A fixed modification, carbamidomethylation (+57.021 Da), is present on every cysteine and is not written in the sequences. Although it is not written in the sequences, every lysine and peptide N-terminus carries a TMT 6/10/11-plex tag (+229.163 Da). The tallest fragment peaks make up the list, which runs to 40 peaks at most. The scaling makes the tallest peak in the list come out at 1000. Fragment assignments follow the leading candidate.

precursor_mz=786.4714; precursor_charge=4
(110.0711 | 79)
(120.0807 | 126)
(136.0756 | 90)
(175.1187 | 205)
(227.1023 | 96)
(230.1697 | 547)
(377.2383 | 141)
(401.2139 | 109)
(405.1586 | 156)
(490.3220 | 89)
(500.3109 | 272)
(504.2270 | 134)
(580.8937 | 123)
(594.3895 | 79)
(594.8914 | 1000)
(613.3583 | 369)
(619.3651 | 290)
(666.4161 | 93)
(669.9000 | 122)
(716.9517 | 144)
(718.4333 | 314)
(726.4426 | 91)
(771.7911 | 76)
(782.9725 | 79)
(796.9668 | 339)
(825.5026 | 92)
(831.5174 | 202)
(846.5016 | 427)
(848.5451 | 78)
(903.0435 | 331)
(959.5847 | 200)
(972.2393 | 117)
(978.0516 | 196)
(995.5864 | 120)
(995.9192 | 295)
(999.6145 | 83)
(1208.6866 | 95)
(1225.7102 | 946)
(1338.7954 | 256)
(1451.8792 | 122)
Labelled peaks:
175.1187 y1
401.2139 y3
999.6145 y6
500.3109 y6 2+
1225.7102 y8
613.3583 y8 2+
1338.7954 y9
669.9000 y9 2+
1451.8792 y10
726.4426 y10 2+
978.0516 y14 2+
377.2383 b1
490.3220 b2
619.3651 b3
718.4333 b4
831.5174 b5
594.8914 b6 2+
716.9517 b8 2+
796.9668 b9 2+
846.5016 b10 2+
903.0435 b11 2+
959.5847 b12 2+
1208.6866 y8-NH3
227.1023 int. PE
405.1586 int. PFC
504.2270 int. PFCV
825.5026 int. PEIQK
120.0807 Imm-F
230.1697 intact tag
Best hit: FLEVIKPFCVILPEIQKPER
Posterior probability: 0.99
Could also be: none close
PTMs: only the fixed ones
Formula: C140[13C]12H247N30[15N]3O35S
Calculated mass: 3141.8597 Da
Cleavages seen: 14 of 19
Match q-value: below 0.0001
Protein: Protein transport protein Sec61 subunit alpha isoform 1 (Sec61a1, P61620)
Residues: 5-24
Precursor neutral mass: 3141.856 Da
Residues whose order the peaks leave open: P7-F8, P13-E14, I15-K17, P18-E19

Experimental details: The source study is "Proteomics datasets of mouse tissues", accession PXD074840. Sample source (organism): Mus musculus. Sample details: strain: C57BL/6N; sex: male and female mixed in TMT set. Digested with trypsin. Measured on Orbitrap Exploris 240 (HCD).